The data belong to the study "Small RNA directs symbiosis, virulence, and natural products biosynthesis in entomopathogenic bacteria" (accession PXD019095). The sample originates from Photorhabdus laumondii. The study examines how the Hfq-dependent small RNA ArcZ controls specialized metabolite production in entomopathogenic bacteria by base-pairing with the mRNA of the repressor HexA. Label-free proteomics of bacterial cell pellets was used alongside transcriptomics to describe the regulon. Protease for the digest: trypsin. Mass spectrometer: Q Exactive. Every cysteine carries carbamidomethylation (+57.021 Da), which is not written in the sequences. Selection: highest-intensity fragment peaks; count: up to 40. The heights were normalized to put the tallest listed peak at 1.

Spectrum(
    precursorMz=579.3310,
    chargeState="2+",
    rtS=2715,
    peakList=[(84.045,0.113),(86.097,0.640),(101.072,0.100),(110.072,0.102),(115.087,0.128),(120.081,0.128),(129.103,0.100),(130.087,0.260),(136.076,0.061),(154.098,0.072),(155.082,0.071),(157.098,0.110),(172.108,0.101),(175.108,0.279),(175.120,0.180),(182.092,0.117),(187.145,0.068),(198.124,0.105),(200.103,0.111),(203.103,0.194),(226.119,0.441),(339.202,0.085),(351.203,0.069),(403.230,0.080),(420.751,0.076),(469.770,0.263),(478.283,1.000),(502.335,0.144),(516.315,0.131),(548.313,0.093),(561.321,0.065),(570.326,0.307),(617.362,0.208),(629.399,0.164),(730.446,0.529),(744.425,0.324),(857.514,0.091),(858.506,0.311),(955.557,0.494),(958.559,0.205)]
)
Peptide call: TTPQLDTLLR
Reliability: confident, 99%
Mods: none
Intensity explained: 67%
Cleavages seen: 6 of 9
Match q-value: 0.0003
Protein's organism: Photorhabdus laumondii
Order not shown by the fragments: T7-L9
Explained peaks:
ion	m/z
y8++	478.283
imm L/I	86.097
y6	730.446
y8	955.557
PQ internal	226.119
y7	858.506
p-H2O++	570.326
a2	175.108
y8-NH3++	469.770
y5	617.362
b2	203.103
y1	175.120
y4	502.335
imm Q-NH3	84.045
PQ-CO internal	198.124
imm Q	101.072
PQL internal	339.202
y7-H2O++	420.751